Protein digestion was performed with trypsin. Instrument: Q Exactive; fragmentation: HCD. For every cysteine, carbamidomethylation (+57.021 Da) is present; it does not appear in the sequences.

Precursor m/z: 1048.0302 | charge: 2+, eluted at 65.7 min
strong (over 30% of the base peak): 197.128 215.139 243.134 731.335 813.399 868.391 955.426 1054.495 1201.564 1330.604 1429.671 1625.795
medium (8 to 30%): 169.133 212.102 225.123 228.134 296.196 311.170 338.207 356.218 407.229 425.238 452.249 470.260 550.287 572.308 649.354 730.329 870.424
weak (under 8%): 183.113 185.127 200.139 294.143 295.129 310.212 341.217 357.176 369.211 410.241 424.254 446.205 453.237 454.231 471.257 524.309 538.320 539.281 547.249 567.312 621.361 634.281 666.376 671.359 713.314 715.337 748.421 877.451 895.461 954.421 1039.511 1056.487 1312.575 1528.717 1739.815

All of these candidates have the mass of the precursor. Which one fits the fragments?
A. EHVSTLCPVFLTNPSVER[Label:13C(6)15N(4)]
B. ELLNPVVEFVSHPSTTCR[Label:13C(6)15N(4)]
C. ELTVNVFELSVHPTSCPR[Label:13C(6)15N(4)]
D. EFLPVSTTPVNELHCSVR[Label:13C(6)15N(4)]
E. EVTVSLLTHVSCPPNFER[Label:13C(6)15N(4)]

B, ELLNPVVEFVSHPSTTCR[Label:13C(6)15N(4)].

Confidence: 0.99
Peak annotations: internal PV-CO 169.133, y1 185.127, internal PV 197.128, internal LN-CO 200.139, internal NP 212.102, a2 215.139, b2-H2O 225.123, internal LN 228.134, b2 243.134, internal PVV 296.196, internal NPV 311.170, b3-H2O 338.207, internal LLN 341.217, b3 356.218, internal NPVV 410.241, internal LNPV 424.254, internal PVVE 425.238, y3 446.205, b4-H2O 452.249, b4-NH3 453.237, b4 470.260, y4 547.249, b5-NH3 550.287, b5 567.312, internal PVVEF 572.308, y5 634.281, b6-NH3 649.354, b6 666.376, y12^2 715.337, y6 731.335, b7-NH3 748.421, y14^2 813.399, y7 868.391, y15^2 870.424, y8 955.426, prec-NH3^2 1039.511, y9 1054.495, y10 1201.564, y11 1330.604, y12 1429.671, y14 1625.795